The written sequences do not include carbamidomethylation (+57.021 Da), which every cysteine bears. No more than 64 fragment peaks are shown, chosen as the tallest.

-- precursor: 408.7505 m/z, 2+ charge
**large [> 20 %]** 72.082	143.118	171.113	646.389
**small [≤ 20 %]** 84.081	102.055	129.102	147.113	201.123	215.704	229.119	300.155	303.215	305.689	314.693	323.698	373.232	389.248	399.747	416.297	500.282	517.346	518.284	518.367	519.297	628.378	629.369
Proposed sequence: AVETIRK
Confidence in the match: 0.99
Could also be: none close
Modified residues: none | Theoretical neutral mass: 815.4865 Da | Error: -0.1 ppm | Share of listed intensity explained: 92% | Cleavages seen: 6 of 6 | Protein: Electron transfer flavoprotein subunit beta (fixA, Q0RDG6) | Species: Frankia alni
Peak identities:
mz,ion
147.113,y1
303.215,y2
416.297,y3
517.346,y4
646.389,y5
323.698,y5++
373.232,y6++
171.113,b2
300.155,b3
129.102,y1-H2O
628.378,y5-H2O
314.693,y5-H2O++
143.118,a2
399.747,p-H2O++
201.123,internal VE-CO
229.119,internal VE
500.282,internal ETIR
72.082,imm. V
84.081,imm. K-NH3
102.055,imm. E

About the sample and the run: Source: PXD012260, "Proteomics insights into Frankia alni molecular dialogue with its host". Taxon: Frankia alni ACN14a. Recorded for this sample: strain: ACN14a. The digest was prepared with trypsin. The mass spectrometer was Q Exactive.